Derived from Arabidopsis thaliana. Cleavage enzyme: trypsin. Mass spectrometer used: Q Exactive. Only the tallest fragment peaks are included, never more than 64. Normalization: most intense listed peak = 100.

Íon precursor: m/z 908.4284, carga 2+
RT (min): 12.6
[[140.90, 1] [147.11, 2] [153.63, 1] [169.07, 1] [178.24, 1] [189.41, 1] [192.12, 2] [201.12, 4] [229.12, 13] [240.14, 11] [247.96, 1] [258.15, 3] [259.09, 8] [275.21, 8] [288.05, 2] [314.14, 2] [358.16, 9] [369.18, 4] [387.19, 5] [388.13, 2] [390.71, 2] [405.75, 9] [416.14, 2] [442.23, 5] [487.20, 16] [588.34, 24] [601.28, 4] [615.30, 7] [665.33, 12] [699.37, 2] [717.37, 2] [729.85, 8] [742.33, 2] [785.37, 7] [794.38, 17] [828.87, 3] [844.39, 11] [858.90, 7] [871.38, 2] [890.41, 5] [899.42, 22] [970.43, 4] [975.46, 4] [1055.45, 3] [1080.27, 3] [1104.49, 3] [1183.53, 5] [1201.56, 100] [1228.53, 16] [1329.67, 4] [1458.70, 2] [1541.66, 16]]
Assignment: VEEEKPEEEEPSEKK
Posterior probability: 99%
Modified residues: none
Chemical formula: C76H122N18O33
Monoisotopic mass: 1814.8422 Da
Backbone bonds with an ion: 12 of 14
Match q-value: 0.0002
Neutral mass: 1814.842 Da
Residues the ladder does not order: P11-E13
Annotation: 1201.56 [y10], 588.34 [y5], 899.42 [p-H2O(2+)], 794.38 [y13(2+)], 487.20 [b4], 1541.66 [b13], 1228.53 [b10], 229.12 [b2], 665.33 [y11(2+)], 240.14 [internal-EK-H2O], 358.16 [b3], 729.85 [y12(2+)], 259.09 [internal-EE], 275.21 [y2], 785.37 [y13-H2O(2+)], 858.90 [y14(2+)], 615.30 [b5], 387.19 [internal-EEK], 442.23 [internal-PSEK], 1183.53 [y10-H2O], 369.18 [internal-EEK-H2O], 201.12 [a2], 970.43 [b8], 975.46 [y8], 1329.67 [y11], 601.28 [y10(2+)], 258.15 [internal-EK], 1104.49 [y9], 717.37 [y6], 147.11 [y1], 1458.70 [y12], 699.37 [y6-H2O], 314.14 [internal-EPS], 388.13 [internal-EEE]